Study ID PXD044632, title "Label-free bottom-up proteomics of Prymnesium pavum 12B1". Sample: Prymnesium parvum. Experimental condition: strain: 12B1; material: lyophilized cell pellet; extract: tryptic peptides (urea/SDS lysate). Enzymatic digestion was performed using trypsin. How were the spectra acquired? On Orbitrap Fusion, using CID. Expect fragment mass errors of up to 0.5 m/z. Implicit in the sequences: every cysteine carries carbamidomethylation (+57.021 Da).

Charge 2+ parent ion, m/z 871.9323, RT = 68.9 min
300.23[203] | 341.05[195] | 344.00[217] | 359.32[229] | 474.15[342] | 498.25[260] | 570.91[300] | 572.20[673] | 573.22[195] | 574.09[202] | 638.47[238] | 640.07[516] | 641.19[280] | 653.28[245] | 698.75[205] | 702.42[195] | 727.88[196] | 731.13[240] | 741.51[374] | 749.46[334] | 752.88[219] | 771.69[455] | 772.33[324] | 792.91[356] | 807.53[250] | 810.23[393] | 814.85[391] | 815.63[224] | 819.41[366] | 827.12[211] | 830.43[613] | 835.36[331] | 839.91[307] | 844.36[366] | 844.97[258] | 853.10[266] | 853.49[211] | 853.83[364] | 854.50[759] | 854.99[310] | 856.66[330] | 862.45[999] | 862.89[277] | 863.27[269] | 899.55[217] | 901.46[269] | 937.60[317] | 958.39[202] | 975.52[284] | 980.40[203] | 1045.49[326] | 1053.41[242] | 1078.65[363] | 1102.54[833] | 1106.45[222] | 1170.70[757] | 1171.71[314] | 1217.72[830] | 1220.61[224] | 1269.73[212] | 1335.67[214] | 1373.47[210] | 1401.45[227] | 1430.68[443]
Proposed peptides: {"AQLGGVDGSQQEVDALR": "secure"}
PTMs: none; Elemental formula: C71H119N23O28; Precursor mass error: -5.4 ppm; Cleavages seen: 10 of 16; From protein: Uncharacterized protein (AB1Y20_020496, A0AB34JXB7); Protein positions: 183-199; Organism: Prymnesium parvum; Precursor neutral mass: 1741.850 Da
Fragment matches:
mz,ion
359.32,y3
474.15,y4
702.42,y6
830.43,y7
958.39,y8
1045.49,y9
1102.54,y10
1217.72,y11
1430.68,y14
772.33,y15++
1269.73,b13
498.25,a6
862.89,precursor-H2O++